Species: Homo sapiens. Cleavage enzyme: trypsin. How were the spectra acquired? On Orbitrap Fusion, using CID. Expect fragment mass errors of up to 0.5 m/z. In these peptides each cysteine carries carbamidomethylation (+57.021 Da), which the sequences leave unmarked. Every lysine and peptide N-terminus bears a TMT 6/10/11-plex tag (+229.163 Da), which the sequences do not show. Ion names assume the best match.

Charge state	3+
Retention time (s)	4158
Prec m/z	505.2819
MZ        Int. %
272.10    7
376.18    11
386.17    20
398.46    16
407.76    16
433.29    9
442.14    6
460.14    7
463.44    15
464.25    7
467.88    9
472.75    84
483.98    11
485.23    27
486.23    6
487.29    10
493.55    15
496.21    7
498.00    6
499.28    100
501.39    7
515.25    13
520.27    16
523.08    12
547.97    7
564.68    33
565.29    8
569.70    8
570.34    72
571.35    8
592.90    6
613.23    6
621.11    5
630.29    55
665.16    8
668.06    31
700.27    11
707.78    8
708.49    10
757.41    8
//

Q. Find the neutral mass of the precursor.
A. Multiplying (m/z − 1.00728) by 3 gives a neutral mass of 1512.824 Da.

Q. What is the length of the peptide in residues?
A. The peptide has 11 residues.

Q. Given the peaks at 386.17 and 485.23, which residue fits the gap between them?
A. gap=99.06; residue=valine (V); residue mass=99.07

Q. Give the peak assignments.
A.
  272.10 y2
  386.17 y3
  485.23 y4
  613.23 y5
  700.27 y6
  472.75 y8++
  570.34 b3
  407.76 b5++
  515.25 b7++
  564.68 b8++
  520.27 y9-H2O++
  499.28 p-H2O+++
  486.23 y4 isotope
  571.35 b3 isotope

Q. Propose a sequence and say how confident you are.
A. LNIPM[Oxidation]SQVNPR
Chance of being right: 0.99